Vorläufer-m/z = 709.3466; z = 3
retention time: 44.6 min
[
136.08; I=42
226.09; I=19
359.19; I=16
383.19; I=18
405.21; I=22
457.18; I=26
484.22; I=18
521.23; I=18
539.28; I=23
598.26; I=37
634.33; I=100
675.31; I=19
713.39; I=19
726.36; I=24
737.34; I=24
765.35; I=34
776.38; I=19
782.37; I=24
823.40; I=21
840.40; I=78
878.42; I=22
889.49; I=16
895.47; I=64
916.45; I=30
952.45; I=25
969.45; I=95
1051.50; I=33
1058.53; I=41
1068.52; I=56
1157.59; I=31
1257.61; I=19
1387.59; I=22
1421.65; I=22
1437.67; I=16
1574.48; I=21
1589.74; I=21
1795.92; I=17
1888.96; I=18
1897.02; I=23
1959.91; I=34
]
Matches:
- (pyro)-QKDENLALYVENQFREF (very strong, 99%)
Mods: cyclisation to pyroglutamate on the N-terminus
Elemental formula: C96H140N24O31
Calculated mass: 2125.0116 Da
Precursor error: +3.0 ppm
Matched intensity: 56%
Cleavages seen: 9 of 16
Observed mass: 2125.018 Da
Fragment matches:
[
136.08; I=42 (Imm-Y)
226.09; I=19 (unknown)
359.19; I=16 (unknown)
383.19; I=18 (unknown)
405.21; I=22 (unknown)
457.18; I=26 (unknown)
484.22; I=18 (b4+)
521.23; I=18 (b9-NH3++)
539.28; I=23 (unknown)
598.26; I=37 (b5+)
634.33; I=100 (unknown)
675.31; I=19 (unknown)
713.39; I=19 (unknown)
726.36; I=24 (y5+)
737.34; I=24 (unknown)
765.35; I=34 (b7-NH3+)
776.38; I=19 (unknown)
782.37; I=24 (b7+)
823.40; I=21 (y6-NH3+)
840.40; I=78 (y6+)
878.42; I=22 (b8-NH3+)
889.49; I=16 (unknown)
895.47; I=64 (b8+)
916.45; I=30 (b15++)
952.45; I=25 (y7-NH3+)
969.45; I=95 (y7+)
1051.50; I=33 (y8-NH3+)
1058.53; I=41 (b9+)
1068.52; I=56 (y8+)
1157.59; I=31 (b10+)
1257.61; I=19 (unknown)
1387.59; I=22 (unknown)
1421.65; I=22 (unknown)
1437.67; I=16 (unknown)
1574.48; I=21 (unknown)
1589.74; I=21 (unknown)
1795.92; I=17 (unknown)
1888.96; I=18 (unknown)
1897.02; I=23 (unknown)
1959.91; I=34 (unknown)
]

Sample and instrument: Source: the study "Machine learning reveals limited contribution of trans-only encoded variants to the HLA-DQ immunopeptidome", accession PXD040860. Species of origin: Homo sapiens. Recorded for this sample: run type: fraction series; strain: IHW09013; material: HLA-homozygous B lymphoblastoid cells; medium: RPMI with 15% fetal bovine serum and sodium pyruvate; extract: HLA-DQ-bound peptides (SPVL3 antibody affinity eluate); fraction: RP-HPLC fraction 27. The samples were not digested with a protease. For these measurements the instrument was TripleTOF 5600.